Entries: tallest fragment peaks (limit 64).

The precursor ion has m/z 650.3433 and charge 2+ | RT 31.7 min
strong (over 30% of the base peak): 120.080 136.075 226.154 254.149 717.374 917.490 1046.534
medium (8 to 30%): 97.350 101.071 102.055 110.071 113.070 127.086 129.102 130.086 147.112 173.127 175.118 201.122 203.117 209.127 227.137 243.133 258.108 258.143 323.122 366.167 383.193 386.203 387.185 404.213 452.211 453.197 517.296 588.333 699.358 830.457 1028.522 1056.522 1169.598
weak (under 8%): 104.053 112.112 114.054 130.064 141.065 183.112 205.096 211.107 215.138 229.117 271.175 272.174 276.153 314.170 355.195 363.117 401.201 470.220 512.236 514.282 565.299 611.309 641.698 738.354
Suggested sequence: [Delta:H(2)C(2)]-NLESLEALQEK
ID confidence: 90%
Modified residues: an acetaldehyde adduct on the N-terminus; Precursor mass error: +0.2 ppm; Matched intensity: 70%; Cleavages seen: 10 of 10; Measured neutral mass: 1298.672 Da; Residues whose order the peaks leave open: none
Peak assignments:
- 147.112: y1
- 276.153: y2
- 404.213: y3
- 517.296: y4
- 588.333: y5
- 717.374: y6
- 830.457: y7
- 917.490: y8
- 1046.534: y9
- 141.065: b1
- 254.149: b2
- 383.193: b3
- 470.220: b4
- 129.102: y1-H2O
- 130.086: y1-NH3
- 258.143: y2-H2O
- 386.203: y3-H2O
- 387.185: y3-NH3
- 699.358: y6-H2O
- 1028.522: y9-H2O
- 366.167: b3-NH3
- 452.211: b4-H2O
- 453.197: b4-NH3
- 565.299: b5-H2O
- 113.070: a1
- 226.154: a2
- 355.195: a3
- 173.127: SL-CO internal
- 183.112: SL-H2O internal
- 201.122: SL internal
- 215.138: LE-CO internal
- 243.133: LE internal
- 258.108: QE internal
- 314.170: LEA internal
- 401.201: SLEA internal
- 101.071: Imm-Q
- 102.055: Imm-E

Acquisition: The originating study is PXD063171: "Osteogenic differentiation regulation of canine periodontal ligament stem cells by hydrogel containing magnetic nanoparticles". The sample was prepared from Canis lupus lupus. Sample conditions: material: periodontal ligament stem cells. The protease here was trypsin. Instrument = Q Exactive.